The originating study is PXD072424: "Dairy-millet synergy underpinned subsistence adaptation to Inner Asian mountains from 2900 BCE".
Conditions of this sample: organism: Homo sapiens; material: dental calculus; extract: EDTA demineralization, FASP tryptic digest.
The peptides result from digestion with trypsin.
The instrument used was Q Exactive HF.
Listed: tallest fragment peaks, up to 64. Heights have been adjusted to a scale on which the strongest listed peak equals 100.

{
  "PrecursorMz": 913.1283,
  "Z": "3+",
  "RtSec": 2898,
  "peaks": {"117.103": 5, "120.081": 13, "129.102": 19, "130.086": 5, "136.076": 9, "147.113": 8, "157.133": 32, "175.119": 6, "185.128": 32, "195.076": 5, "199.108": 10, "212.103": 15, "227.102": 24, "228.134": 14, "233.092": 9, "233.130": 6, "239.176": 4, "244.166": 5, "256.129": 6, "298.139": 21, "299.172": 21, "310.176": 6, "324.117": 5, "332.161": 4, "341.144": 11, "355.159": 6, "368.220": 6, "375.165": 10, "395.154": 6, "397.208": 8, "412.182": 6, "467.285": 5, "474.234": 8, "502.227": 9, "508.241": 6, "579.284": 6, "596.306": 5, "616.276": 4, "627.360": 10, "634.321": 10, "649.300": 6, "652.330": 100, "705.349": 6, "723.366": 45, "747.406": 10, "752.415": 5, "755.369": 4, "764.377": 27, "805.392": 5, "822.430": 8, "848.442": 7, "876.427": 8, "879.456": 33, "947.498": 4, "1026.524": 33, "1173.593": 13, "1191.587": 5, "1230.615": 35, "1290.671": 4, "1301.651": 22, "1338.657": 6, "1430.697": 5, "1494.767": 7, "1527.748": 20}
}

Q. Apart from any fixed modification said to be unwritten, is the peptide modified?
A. None to report.

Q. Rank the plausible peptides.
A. QGEDGRLRAINPEAGFFGVAPGTSYK [99%]

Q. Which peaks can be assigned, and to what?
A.
- 120.081: imm(F)
- 129.102: y1-H2O
- 130.086: y1-NH3
- 136.076: imm(Y)
- 147.113: y1
- 157.133: internal AI-CO
- 185.128: internal AI
- 199.108: y3^2
- 212.103: internal NP
- 227.102: internal PE
- 228.134: internal IN
- 256.129: internal PGT
- 298.139: internal PEA
- 299.172: internal AIN
- 310.176: y2
- 341.144: internal NPE
- 355.159: internal PEAG
- 397.208: y3
- 412.182: internal NPEA
- 502.227: internal PEAGF
- 634.321: y6-H2O
- 649.300: internal PEAGFF
- 652.330: y6
- 723.366: y7
- 755.369: y15-H2O^2
- 764.377: y15^2
- 822.430: y8
- 879.456: y9
- 1026.524: y10
- 1173.593: y11
- 1230.615: y12
- 1301.651: y13
- 1430.697: y14
- 1527.748: y15

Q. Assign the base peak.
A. Identity of m/z 652.330: y6 - the last 6 residues (PGTSYK), charge 1+.

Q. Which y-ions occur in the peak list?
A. y1, y2, y3, y6, y7, y8, y9, y10, y11, y12, y13, y14 and y15.

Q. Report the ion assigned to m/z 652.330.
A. It is y6 at m/z 652.330: the last 6 residues (PGTSYK), charge 1+.